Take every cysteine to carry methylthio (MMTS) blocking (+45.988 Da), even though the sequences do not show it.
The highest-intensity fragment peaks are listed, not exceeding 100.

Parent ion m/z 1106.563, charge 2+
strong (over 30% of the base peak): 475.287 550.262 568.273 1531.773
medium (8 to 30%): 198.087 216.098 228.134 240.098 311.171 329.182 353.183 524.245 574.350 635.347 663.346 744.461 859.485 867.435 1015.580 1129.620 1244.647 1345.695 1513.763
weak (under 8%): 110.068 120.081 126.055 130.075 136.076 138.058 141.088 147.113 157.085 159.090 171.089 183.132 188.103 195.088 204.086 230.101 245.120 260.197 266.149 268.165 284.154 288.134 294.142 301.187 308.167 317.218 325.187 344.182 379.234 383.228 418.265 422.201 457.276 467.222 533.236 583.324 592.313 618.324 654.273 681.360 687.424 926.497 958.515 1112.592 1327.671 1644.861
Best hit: [Gln->pyro-Glu]-QQLNTIWTDNGVDGLVGTGIK
Match probability: 0.99
PTMs: cyclisation to pyroglutamate on the N-terminus | Molecular formula: C97H154N26O33 | Cleavages seen: 17 of 20 | Residues whose order the peaks leave open: Q1-Q2, G11-V12, G14-L15
Peak assignments:
| m/z | ion |
|---|---|
| 550.26 | b5-H2O |
| 1531.77 | y15 |
| 568.27 | b5 |
| 475.29 | y5 |
| 1345.70 | y14 |
| 744.46 | y8 |
| 574.35 | y6 |
| 240.10 | b2 |
| 663.35 | b6-H2O |
| 311.17 | internal LNT-H2O |
| 216.10 | internal NT |
| 353.18 | b3 |
| 859.49 | y9 |
| 1244.65 | y13 |
| 198.09 | internal NT-H2O |
| 1129.62 | y12 |
| 1513.76 | y15-H2O |
| 1015.58 | y11 |
| 867.44 | b7 |
| 228.13 | internal LN |
| 329.18 | internal LNT |
| 317.22 | y3 |
| 147.11 | y1 |
| 467.22 | b4 |
| 325.19 | a3 |
| 1644.86 | y16 |
| 159.09 | imm. W |
| 418.27 | y4 |
| 681.36 | b6 |
| 457.28 | y5-H2O |
| 260.20 | y2 |
| 1112.59 | y12-NH3 |
| 188.10 | internal NT-CO |
| 288.13 | internal WT |

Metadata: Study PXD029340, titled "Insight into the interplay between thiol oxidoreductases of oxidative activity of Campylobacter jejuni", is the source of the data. The sample was taken from Campylobacter jejuni subsp. jejuni 81116. Periplasmic extracts (TSE osmotic shock), TCA precipitation, TCEP reduction, MMTS blocking, trypsin digestion, Oasis SPE; nanoAcquity UPLC BEH C18 (160 min ACN gradient) coupled to Q Exactive; pooled samples also measured in three m/z ranges. Sample details: strain: 81116; genome: CP000814; material: cells; extract: periplasmic proteins (osmotic shock, TCA precipitation); medium: BHI with 5% fetal bovine serum; time: 16-18 h; setting: microaerobic, 37 °C. Protease used: trypsin. Instrument: Q Exactive.